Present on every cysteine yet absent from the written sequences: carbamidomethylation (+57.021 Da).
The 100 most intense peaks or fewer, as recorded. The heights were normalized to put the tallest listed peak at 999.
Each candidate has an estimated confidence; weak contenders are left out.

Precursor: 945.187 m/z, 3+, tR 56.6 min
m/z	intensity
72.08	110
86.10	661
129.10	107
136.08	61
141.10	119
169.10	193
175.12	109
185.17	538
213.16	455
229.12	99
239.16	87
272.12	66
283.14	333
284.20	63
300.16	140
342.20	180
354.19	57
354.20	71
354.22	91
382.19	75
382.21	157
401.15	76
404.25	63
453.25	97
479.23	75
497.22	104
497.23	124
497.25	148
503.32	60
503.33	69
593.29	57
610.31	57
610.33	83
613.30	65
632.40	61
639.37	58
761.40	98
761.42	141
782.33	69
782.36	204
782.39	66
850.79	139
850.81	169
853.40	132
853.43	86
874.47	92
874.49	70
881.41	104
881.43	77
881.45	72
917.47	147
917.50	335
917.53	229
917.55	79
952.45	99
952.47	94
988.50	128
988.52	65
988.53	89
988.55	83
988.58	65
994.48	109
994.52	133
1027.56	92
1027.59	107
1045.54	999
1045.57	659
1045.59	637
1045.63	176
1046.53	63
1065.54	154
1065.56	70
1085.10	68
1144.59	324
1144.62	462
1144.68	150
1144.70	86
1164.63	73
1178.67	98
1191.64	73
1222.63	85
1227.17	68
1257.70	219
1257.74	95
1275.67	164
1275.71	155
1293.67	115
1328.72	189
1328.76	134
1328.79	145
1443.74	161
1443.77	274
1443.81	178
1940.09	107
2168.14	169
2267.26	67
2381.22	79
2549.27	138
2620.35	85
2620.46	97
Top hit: VIAPANVDLGDVLIDALVGAGVEEVKTR [firm]
Modified residues: none; Chemical formula: C125H213N33O41; Monoisotopic mass: 2832.5597 Da; From protein: DNA-directed RNA polymerase subunit beta' (rpoC, A0A423V2V0); Measured neutral mass: 2832.539 Da
Ion assignments:
imm(V)	72.08
imm(L/I)	86.10
a2+	185.17
b2+	213.16
b3+	284.20
int. IDA	300.16
int. LID	342.20
int. PANV	382.21
int. PANVD	497.23
y4+	503.33
y6+	761.42
y26+++	874.47
y8+	917.50
y9+	988.55
y10-H2O+	1027.56
y20++	1027.59
y10+	1045.57
b11+	1065.56
y21++	1085.10
y11+	1144.62
b12+	1164.63
y23++	1191.64
y24++	1227.17
y12+	1257.70
y25++	1275.71
y13+	1328.76
y14+	1443.77

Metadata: Organism of origin: Streptomyces globisporus. Streptomyces isolates from the rhizosphere of wild medicinal plants are screened for novel bioactive compounds, with shotgun proteomics used to support discovery and characterization. Isolates were grown in ISP-4 broth for three days and their intracellular proteins were profiled. Mycelium sonicated in ammonium bicarbonate, TCA/acetone precipitation, DTT reduction, iodoacetamide alkylation, trypsin/LysC digestion; microflow C18 LC (90 min gradient) on a TripleTOF 5600, positive ESI, data-dependent acquisition. Sample details: material: mycelium; setting: rhizosphere isolate of wild medicinal plants; medium: ISP-4 broth; time: 3 days growth; extract: intracellular proteins, tryptic digest. Protease used: trypsin. The mass spectrometer was TripleTOF 5600.